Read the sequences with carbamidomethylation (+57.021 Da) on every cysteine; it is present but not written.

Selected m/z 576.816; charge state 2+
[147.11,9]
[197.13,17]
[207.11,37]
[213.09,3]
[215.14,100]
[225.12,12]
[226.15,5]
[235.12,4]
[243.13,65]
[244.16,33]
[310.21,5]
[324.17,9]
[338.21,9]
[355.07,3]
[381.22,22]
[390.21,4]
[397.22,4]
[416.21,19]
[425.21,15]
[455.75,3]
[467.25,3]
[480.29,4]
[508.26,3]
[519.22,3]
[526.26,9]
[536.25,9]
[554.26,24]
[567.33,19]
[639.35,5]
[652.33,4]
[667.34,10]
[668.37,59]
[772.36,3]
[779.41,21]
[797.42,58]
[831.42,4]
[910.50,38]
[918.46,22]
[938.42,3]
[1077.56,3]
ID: ELIETSVHPK, secure
Calculated mass: 1151.6186 Da
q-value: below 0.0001
Protein's organism: Bdellovibrio bacteriovorus
Fragment matches: y1 = 147.11, a2 = 215.14, b2-H2O = 225.12, y2-H2O = 226.15, internal HP = 235.12, b2 = 243.13, y2 = 244.16, internal SVH = 324.17, b3-H2O = 338.21, y3 = 381.22, y7-H2O++ = 390.21, internal TSVH = 425.21, y8++ = 455.75, b4-H2O = 467.25, y4 = 480.29, y5 = 567.33, y6 = 668.37, y7-H2O = 779.41, y7 = 797.42, y8 = 910.50

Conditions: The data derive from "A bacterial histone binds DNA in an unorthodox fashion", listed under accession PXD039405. Sample conditions: organism: Bdellovibrio bacteriovorus; material: cells; extract: whole cell extract; method: Q Exactive, HCD, 120 min gradient. Cleavage enzyme: trypsin. Precursor fragmentation: HCD.